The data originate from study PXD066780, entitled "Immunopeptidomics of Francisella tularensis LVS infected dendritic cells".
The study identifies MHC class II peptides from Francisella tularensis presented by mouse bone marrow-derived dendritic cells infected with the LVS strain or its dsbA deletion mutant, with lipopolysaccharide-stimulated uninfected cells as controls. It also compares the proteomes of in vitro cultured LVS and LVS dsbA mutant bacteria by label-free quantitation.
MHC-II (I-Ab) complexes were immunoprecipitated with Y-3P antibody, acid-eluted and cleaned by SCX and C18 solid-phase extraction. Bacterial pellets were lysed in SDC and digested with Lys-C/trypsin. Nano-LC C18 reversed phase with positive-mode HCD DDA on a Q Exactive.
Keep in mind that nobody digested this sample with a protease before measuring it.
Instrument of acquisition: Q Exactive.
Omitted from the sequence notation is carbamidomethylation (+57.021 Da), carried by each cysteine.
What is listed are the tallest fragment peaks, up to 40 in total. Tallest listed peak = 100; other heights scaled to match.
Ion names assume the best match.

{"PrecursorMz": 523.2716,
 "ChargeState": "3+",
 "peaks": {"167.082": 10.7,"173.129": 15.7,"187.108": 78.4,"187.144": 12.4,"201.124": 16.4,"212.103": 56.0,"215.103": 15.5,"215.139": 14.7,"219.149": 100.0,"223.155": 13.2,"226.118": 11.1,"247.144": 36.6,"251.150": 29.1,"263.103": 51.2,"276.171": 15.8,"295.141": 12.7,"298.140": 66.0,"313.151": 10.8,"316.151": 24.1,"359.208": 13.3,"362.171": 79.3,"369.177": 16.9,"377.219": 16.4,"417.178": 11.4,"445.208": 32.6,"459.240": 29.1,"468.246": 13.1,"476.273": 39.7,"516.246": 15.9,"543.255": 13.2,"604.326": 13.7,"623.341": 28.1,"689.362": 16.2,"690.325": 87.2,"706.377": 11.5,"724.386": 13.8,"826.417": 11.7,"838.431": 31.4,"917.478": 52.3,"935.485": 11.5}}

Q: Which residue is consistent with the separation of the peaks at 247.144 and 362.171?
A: Subtraction gives 115.027, which matches the residue mass of aspartate (D) (115.027).

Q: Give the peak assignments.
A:
y4 476.273
y5 623.341
y6 724.386
y7 838.431
y8 935.485
y8 2+ 468.246
b2 247.144
b3 362.171
y6-H2O 706.377
y8-H2O 917.478
b8-H2O 826.417
a2 219.149
internal PNT-H2O 295.141
internal DVT-H2O 298.140
internal PNT 313.151
internal DVT 316.151
internal TFK-H2O 359.208
internal TFK 377.219
internal PNTFKT 689.362

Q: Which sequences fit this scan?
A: VFDVTAPNTFKTLD
Confidence in the match: almost certain

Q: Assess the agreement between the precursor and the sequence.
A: The computed m/z is 523.2716; the error is therefore 0.0 ppm.